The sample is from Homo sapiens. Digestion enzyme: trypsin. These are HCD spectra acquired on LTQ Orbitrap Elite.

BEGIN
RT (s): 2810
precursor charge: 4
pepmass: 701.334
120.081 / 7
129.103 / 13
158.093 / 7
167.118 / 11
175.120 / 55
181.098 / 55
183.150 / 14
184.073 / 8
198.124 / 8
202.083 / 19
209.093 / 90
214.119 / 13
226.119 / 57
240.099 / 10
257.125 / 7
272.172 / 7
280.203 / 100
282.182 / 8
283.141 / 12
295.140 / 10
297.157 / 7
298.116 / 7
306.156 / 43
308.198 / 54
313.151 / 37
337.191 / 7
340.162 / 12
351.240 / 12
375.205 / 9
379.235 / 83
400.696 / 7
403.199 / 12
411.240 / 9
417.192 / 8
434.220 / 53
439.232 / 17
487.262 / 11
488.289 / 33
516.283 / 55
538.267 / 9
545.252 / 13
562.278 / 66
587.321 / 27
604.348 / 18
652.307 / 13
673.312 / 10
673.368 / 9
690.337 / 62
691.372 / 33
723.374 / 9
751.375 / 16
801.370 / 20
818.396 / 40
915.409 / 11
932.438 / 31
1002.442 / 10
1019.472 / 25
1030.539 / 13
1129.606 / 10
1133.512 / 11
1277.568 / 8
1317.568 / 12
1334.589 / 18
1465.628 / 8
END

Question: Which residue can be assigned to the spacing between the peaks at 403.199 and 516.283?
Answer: The spacing of 113.084 matches leucine or isoleucine (L/I), whose residue mass is 113.084.

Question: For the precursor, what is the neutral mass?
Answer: Mass (neutral) 2801.307 Da, computed as (m/z − 1.00728) × 4.

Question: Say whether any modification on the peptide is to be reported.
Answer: Reportable modification: yes; cyclisation to pyroglutamate on the N-terminus.

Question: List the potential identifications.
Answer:
1. [Gln->pyro-Glu]-QPPPLAPQSPQGGVMGGSNSNQQQQMR, 0.99

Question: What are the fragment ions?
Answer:
mz,ion
158.093,y1-NH3
175.120,y1
181.098,a2
184.073,SN-H2O internal
198.124,PQ-CO internal
202.083,SN internal
209.093,b2
214.119,GGV internal
226.119,PQ internal
257.125,QQ internal
282.182,PLA internal
283.141,PQG internal
295.140,PQS-H2O internal
297.157,APQ internal
308.198,PPL internal
313.151,PQS internal
340.162,PQGG internal
375.205,a4
379.235,PPLA internal
403.199,b4
417.192,y3-NH3
434.220,y3
439.232,PQGGV internal
488.289,a5
516.283,b5
538.267,PQSPQ internal
545.252,y4-NH3
562.278,y4
587.321,b6
604.348,PPLAPQ internal
673.312,y5-NH3
690.337,y5
801.370,y6-NH3
818.396,y6
915.409,y7-NH3
932.438,y7
1002.442,y8-NH3
1019.472,y8
1133.512,y9
1277.568,y11
1317.568,y12-NH3
1334.589,y12
1465.628,y13